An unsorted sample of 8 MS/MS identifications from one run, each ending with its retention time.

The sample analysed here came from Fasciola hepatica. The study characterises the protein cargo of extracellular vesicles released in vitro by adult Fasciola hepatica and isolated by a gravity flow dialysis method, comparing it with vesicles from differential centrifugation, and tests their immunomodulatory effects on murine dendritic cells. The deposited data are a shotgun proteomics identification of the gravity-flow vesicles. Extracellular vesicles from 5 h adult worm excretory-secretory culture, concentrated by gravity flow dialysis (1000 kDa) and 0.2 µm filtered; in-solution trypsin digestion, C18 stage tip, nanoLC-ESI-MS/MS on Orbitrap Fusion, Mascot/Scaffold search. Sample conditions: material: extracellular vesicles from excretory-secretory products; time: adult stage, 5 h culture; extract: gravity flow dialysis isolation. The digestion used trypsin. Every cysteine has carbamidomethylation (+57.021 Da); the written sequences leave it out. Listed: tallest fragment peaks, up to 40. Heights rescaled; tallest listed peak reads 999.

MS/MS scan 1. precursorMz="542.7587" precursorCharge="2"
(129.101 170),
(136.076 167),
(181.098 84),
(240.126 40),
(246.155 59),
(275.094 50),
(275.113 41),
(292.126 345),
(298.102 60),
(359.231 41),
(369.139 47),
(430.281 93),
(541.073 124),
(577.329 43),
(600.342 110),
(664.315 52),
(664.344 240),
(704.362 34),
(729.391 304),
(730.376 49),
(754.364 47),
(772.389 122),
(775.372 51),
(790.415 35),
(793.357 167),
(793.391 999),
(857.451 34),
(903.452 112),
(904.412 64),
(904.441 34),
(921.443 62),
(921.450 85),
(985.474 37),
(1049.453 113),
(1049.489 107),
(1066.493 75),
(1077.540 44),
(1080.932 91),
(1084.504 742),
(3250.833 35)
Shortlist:
#1 YQESM[+15.9949]AIAR [high]
Fragment annotation:
(129.101 170) (?),
(136.076 167) (Y immonium),
(181.098 84) (?),
(240.126 40) (?),
(246.155 59) (y2+),
(275.094 50) (?),
(275.113 41) (?),
(292.126 345) (b2+),
(298.102 60) (?),
(359.231 41) (?),
(369.139 47) (?),
(430.281 93) (y4+),
(541.073 124) (?),
(577.329 43) (?),
(600.342 110) (y6-CH4SO+),
(664.315 52) (?),
(664.344 240) (y6+),
(704.362 34) (?),
(729.391 304) (y7-CH4SO+),
(730.376 49) (?),
(754.364 47) (?),
(772.389 122) (?),
(775.372 51) (y7-H2O+),
(790.415 35) (?),
(793.357 167) (?),
(793.391 999) (y7+),
(857.451 34) (y8-CH4SO+),
(903.452 112) (y8-H2O+),
(904.412 64) (y8-NH3+),
(904.441 34) (?),
(921.443 62) (y8+),
(921.450 85) (?),
(985.474 37) (?),
(1049.453 113) (?),
(1049.489 107) (?),
(1066.493 75) (?),
(1077.540 44) (?),
(1080.932 91) (?),
(1084.504 742) (precursor+),
(3250.833 35) (?)
Elution time: 30.8 minutes

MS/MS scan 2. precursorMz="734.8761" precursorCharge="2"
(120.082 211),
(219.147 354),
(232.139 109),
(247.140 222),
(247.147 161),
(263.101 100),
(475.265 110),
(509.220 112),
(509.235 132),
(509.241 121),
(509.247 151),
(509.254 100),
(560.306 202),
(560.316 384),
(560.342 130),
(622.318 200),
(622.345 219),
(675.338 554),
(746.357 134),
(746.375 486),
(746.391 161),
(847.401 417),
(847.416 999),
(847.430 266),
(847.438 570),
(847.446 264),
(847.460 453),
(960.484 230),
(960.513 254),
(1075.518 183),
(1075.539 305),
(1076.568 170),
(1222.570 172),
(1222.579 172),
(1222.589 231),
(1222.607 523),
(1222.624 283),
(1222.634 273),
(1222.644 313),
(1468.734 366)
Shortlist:
#1 VFFDITADGSALGR [high]
Fragment annotation:
(120.082 211) (F immonium),
(219.147 354) (a2+),
(232.139 109) (y2+),
(247.140 222) (?),
(247.147 161) (b2+),
(263.101 100) (?),
(475.265 110) (?),
(509.220 112) (?),
(509.235 132) (?),
(509.241 121) (b4+),
(509.247 151) (?),
(509.254 100) (?),
(560.306 202) (?),
(560.316 384) (y6+),
(560.342 130) (?),
(622.318 200) (b5+),
(622.345 219) (?),
(675.338 554) (y7+),
(746.357 134) (?),
(746.375 486) (y8+),
(746.391 161) (?),
(847.401 417) (?),
(847.416 999) (?),
(847.430 266) (y9+),
(847.438 570) (?),
(847.446 264) (?),
(847.460 453) (?),
(960.484 230) (?),
(960.513 254) (y10+),
(1075.518 183) (?),
(1075.539 305) (y11+),
(1076.568 170) (?),
(1222.570 172) (?),
(1222.579 172) (?),
(1222.589 231) (?),
(1222.607 523) (y12+),
(1222.624 283) (?),
(1222.634 273) (?),
(1222.644 313) (?),
(1468.734 366) (?)
Elution time: 111.8 minutes

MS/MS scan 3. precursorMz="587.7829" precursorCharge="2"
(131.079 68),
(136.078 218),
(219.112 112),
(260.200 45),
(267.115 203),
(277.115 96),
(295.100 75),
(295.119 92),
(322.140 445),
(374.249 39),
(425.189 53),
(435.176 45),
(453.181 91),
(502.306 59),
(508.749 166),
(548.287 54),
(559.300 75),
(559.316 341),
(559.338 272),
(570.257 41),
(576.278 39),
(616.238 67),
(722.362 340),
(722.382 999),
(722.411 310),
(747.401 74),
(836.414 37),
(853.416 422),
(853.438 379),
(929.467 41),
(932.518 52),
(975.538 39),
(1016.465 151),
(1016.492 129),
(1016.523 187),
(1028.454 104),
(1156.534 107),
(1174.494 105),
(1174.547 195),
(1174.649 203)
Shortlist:
#1 SAYMYGQNIK [high]
Fragment annotation:
(131.079 68) (a2+),
(136.078 218) (Y immonium),
(219.112 112) (?),
(260.200 45) (y2+),
(267.115 203) (?),
(277.115 96) (?),
(295.100 75) (?),
(295.119 92) (?),
(322.140 445) (b3+),
(374.249 39) (?),
(425.189 53) (a4+),
(435.176 45) (b4-H2O+),
(453.181 91) (b4+),
(502.306 59) (y4+),
(508.749 166) (y8++),
(548.287 54) (?),
(559.300 75) (?),
(559.316 341) (y5+),
(559.338 272) (?),
(570.257 41) (?),
(576.278 39) (?),
(616.238 67) (b5+),
(722.362 340) (?),
(722.382 999) (y6+),
(722.411 310) (?),
(747.401 74) (?),
(836.414 37) (y7-NH3+),
(853.416 422) (y7+),
(853.438 379) (?),
(929.467 41) (?),
(932.518 52) (?),
(975.538 39) (?),
(1016.465 151) (?),
(1016.492 129) (y8+),
(1016.523 187) (?),
(1028.454 104) (b9+),
(1156.534 107) (?),
(1174.494 105) (?),
(1174.547 195) (?),
(1174.649 203) (?)
Elution time: 44.9 minutes

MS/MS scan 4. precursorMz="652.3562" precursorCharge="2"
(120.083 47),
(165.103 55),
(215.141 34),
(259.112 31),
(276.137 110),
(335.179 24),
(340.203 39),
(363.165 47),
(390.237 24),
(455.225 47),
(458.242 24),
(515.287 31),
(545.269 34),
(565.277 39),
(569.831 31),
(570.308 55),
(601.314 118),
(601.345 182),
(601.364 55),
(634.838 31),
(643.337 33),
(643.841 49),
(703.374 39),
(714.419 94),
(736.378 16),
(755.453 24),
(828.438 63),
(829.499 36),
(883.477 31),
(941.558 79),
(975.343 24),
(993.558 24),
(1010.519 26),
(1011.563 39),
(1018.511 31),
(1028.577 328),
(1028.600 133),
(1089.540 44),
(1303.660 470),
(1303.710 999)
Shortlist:
#1 FQSLNIPNKDK [high]
Fragment annotation:
(120.083 47) (F immonium),
(165.103 55) (?),
(215.141 34) (?),
(259.112 31) (b2-NH3+),
(276.137 110) (b2+),
(335.179 24) (a3+),
(340.203 39) (internal PNK),
(363.165 47) (b3+),
(390.237 24) (y3+),
(455.225 47) (internal PNKD),
(458.242 24) (b4-H2O+),
(515.287 31) (?),
(545.269 34) (?),
(565.277 39) (?),
(569.831 31) (?),
(570.308 55) (y10-NH3++),
(601.314 118) (?),
(601.345 182) (y5+),
(601.364 55) (?),
(634.838 31) (?),
(643.337 33) (?),
(643.841 49) (precursor-NH3++),
(703.374 39) (b6+),
(714.419 94) (y6+),
(736.378 16) (?),
(755.453 24) (?),
(828.438 63) (?),
(829.499 36) (?),
(883.477 31) (?),
(941.558 79) (y8+),
(975.343 24) (?),
(993.558 24) (?),
(1010.519 26) (?),
(1011.563 39) (y9-NH3+),
(1018.511 31) (?),
(1028.577 328) (y9+),
(1028.600 133) (?),
(1089.540 44) (?),
(1303.660 470) (?),
(1303.710 999) (precursor+)
Elution time: 43.9 minutes

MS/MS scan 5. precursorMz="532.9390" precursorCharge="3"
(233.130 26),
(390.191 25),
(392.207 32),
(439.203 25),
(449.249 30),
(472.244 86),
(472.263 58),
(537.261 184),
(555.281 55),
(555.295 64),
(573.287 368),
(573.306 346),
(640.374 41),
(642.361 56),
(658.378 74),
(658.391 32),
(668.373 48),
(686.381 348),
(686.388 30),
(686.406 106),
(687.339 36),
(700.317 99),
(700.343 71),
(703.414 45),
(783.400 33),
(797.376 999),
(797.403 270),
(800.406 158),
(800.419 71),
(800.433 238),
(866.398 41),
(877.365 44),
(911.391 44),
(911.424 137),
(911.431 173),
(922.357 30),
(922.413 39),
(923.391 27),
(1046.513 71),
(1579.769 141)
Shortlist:
#1 SRIDTINPYFNEK [high]
Fragment annotation:
(233.130 26) (?),
(390.191 25) (y3+),
(392.207 32) (b7-NH3++),
(439.203 25) (?),
(449.249 30) (b8++),
(472.244 86) (b4+),
(472.263 58) (?),
(537.261 184) (y4+),
(555.281 55) (?),
(555.295 64) (b5-H2O+),
(573.287 368) (?),
(573.306 346) (b5+),
(640.374 41) (?),
(642.361 56) (?),
(658.378 74) (?),
(658.391 32) (a6+),
(668.373 48) (b6-H2O+),
(686.381 348) (b6+),
(686.388 30) (?),
(686.406 106) (?),
(687.339 36) (?),
(700.317 99) (?),
(700.343 71) (y5+),
(703.414 45) (?),
(783.400 33) (b7-NH3+),
(797.376 999) (y6+),
(797.403 270) (?),
(800.406 158) (?),
(800.419 71) (?),
(800.433 238) (b7+),
(866.398 41) (?),
(877.365 44) (?),
(911.391 44) (?),
(911.424 137) (y7+),
(911.431 173) (?),
(922.357 30) (?),
(922.413 39) (?),
(923.391 27) (?),
(1046.513 71) (?),
(1579.769 141) (?)
Elution time: 63.7 minutes

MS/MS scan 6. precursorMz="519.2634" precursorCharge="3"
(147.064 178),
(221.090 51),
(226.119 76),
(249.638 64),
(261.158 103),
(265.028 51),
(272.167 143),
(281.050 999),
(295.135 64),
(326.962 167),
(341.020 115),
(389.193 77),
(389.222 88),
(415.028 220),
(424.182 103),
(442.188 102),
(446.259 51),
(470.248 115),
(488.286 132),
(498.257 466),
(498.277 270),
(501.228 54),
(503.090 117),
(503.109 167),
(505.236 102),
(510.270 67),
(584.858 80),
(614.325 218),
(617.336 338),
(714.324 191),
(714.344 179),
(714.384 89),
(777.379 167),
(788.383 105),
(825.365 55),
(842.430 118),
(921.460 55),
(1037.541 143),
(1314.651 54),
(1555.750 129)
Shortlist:
#1 LQFVEPQSEPEPR [high]
Fragment annotation:
(147.064 178) (?),
(221.090 51) (?),
(226.119 76) (?),
(249.638 64) (y4++),
(261.158 103) (?),
(265.028 51) (?),
(272.167 143) (y2+),
(281.050 999) (?),
(295.135 64) (?),
(326.962 167) (?),
(341.020 115) (?),
(389.193 77) (?),
(389.222 88) (b3+),
(415.028 220) (?),
(424.182 103) (?),
(442.188 102) (?),
(446.259 51) (?),
(470.248 115) (?),
(488.286 132) (b4+),
(498.257 466) (?),
(498.277 270) (y4+),
(501.228 54) (?),
(503.090 117) (?),
(503.109 167) (?),
(505.236 102) (?),
(510.270 67) (?),
(584.858 80) (?),
(614.325 218) (?),
(617.336 338) (b5+),
(714.324 191) (?),
(714.344 179) (y6+),
(714.384 89) (b6+),
(777.379 167) (?),
(788.383 105) (?),
(825.365 55) (y7-NH3+),
(842.430 118) (b7+),
(921.460 55) (y8-H2O+),
(1037.541 143) (?),
(1314.651 54) (y11+),
(1555.750 129) (?)
Elution time: 62.3 minutes

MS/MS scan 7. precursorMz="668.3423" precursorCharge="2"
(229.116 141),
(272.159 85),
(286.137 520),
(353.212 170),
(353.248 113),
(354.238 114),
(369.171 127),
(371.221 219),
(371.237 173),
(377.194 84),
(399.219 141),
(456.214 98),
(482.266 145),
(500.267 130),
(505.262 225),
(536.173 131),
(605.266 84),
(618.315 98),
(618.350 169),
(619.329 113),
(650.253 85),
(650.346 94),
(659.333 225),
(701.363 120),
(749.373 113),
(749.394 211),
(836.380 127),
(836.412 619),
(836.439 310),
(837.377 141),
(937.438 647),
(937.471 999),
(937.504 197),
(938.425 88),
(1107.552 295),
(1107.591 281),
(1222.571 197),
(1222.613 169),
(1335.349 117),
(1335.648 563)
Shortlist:
#1 IDGLTSMIQMAR [high]
Fragment annotation:
(229.116 141) (b2+),
(272.159 85) (internal GLT),
(286.137 520) (b3+),
(353.212 170) (?),
(353.248 113) (?),
(354.238 114) (?),
(369.171 127) (?),
(371.221 219) (?),
(371.237 173) (?),
(377.194 84) (y3+),
(399.219 141) (b4+),
(456.214 98) (?),
(482.266 145) (b5-H2O+),
(500.267 130) (b5+),
(505.262 225) (y4+),
(536.173 131) (?),
(605.266 84) (?),
(618.315 98) (?),
(618.350 169) (?),
(619.329 113) (?),
(650.253 85) (?),
(650.346 94) (?),
(659.333 225) (precursor-H2O++),
(701.363 120) (?),
(749.373 113) (y6+),
(749.394 211) (?),
(836.380 127) (?),
(836.412 619) (y7+),
(836.439 310) (?),
(837.377 141) (?),
(937.438 647) (?),
(937.471 999) (y8+),
(937.504 197) (?),
(938.425 88) (?),
(1107.552 295) (y10+),
(1107.591 281) (?),
(1222.571 197) (y11+),
(1222.613 169) (?),
(1335.349 117) (?),
(1335.648 563) (?)
Elution time: 109.4 minutes

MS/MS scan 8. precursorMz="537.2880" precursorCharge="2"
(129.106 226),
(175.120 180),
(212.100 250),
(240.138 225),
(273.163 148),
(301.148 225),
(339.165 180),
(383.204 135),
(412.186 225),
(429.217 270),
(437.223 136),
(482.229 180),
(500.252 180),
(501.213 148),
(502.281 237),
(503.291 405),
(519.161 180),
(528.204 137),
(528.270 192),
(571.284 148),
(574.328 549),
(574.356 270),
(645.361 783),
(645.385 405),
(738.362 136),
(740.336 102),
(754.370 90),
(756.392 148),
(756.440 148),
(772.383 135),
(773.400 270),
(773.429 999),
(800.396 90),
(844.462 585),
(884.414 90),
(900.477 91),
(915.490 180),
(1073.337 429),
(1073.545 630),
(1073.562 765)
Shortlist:
#1 ASAAQAASAAVR [high]
Fragment annotation:
(129.106 226) (?),
(175.120 180) (y1+),
(212.100 250) (b3-H2O+),
(240.138 225) (?),
(273.163 148) (?),
(301.148 225) (b4+),
(339.165 180) (?),
(383.204 135) (?),
(412.186 225) (b5-NH3+),
(429.217 270) (b5+),
(437.223 136) (?),
(482.229 180) (b6-H2O+),
(500.252 180) (b6+),
(501.213 148) (?),
(502.281 237) (?),
(503.291 405) (y5+),
(519.161 180) (?),
(528.204 137) (?),
(528.270 192) (?),
(571.284 148) (b7+),
(574.328 549) (y6+),
(574.356 270) (?),
(645.361 783) (y7+),
(645.385 405) (?),
(738.362 136) (?),
(740.336 102) (?),
(754.370 90) (?),
(756.392 148) (y8-NH3+),
(756.440 148) (?),
(772.383 135) (?),
(773.400 270) (?),
(773.429 999) (y8+),
(800.396 90) (b10+),
(844.462 585) (y9+),
(884.414 90) (?),
(900.477 91) (?),
(915.490 180) (y10+),
(1073.337 429) (?),
(1073.545 630) (?),
(1073.562 765) (precursor+)
Elution time: 33.2 minutes